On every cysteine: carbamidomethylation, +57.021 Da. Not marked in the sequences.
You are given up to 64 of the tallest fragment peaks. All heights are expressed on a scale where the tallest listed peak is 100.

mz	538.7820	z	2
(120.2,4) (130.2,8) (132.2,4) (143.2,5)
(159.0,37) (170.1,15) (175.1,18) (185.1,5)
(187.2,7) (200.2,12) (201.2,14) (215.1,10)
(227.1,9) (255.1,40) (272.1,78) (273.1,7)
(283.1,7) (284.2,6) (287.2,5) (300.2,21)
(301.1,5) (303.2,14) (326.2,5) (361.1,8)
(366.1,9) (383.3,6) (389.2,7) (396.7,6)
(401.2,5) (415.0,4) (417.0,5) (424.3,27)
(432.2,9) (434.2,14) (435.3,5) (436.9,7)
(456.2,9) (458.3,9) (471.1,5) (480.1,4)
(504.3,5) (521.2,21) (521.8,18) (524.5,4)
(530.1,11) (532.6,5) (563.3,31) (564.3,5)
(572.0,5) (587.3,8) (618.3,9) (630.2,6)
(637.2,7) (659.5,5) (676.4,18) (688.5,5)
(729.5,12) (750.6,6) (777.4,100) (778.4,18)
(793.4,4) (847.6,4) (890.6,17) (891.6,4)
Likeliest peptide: WLTLEMQR
Confidence: confident, 99%
Modifications: none | Chemical formula: C48H77N13O13S | Calculated mass: 1075.5485 Da | Precursor error: +0.9 ppm | Matched intensity: 46%
Labelled peaks: {"y1": 175.1, "a2": 272.1, "b2": 300.2, "y2": 303.2, "b3-H2O": 383.3, "b3": 401.2, "y3": 434.2, "y3 isotope": 435.3, "p-H2O^2": 530.1, "y4": 563.3, "y4 isotope": 564.3, "y5": 676.4, "y6": 777.4, "y6 isotope": 778.4, "y7": 890.6, "y7 isotope": 891.6}

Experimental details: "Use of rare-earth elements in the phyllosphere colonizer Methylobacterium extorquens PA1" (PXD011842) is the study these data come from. The sample under study is from Methylorubrum extorquens PA1. Sample conditions: strain: PA1; material: bacterial cells. Peptides were generated by digestion with trypsin. Spectra from Orbitrap Fusion, fragmentation method HCD. Fragment tolerance: 0.5 m/z.